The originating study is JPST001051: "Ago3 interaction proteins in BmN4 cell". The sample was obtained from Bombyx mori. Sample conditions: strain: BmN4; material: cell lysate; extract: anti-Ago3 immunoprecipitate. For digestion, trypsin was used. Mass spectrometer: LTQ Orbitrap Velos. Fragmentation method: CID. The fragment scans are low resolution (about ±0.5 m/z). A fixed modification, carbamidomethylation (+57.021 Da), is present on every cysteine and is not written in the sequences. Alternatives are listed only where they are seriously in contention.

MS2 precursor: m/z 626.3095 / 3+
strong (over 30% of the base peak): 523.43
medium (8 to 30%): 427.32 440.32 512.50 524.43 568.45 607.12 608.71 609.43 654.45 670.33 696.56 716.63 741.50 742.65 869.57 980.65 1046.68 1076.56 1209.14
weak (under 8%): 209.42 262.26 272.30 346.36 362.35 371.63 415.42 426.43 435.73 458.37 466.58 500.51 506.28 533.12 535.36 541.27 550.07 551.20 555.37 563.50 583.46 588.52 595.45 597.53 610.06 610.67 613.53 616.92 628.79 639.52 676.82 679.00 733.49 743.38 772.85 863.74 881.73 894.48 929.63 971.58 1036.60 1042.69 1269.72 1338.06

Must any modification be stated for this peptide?
None to report.

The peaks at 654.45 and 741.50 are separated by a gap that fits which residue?
Gap of 87.05 observed, consistent with residue mass 87.03 for serine (S).

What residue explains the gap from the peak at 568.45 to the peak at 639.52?
The separation is 71.07, consistent with alanine (A) at residue mass 71.04.

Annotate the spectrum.
y2 272.30; y4 426.43; y5 523.43; y5++ 262.26; y6 654.45; y7 741.50; y8 869.57; b4 440.32; b5 568.45; b6 639.52; b7 696.56; a10 or y9-NH3 980.65; y5 13C 524.43

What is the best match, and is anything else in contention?
RPGEQAGPSQQSMPPGPR, probability 0.99

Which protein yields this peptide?
Piwi-like protein Siwi (Siwi, A8D8P8), residues 27 to 44.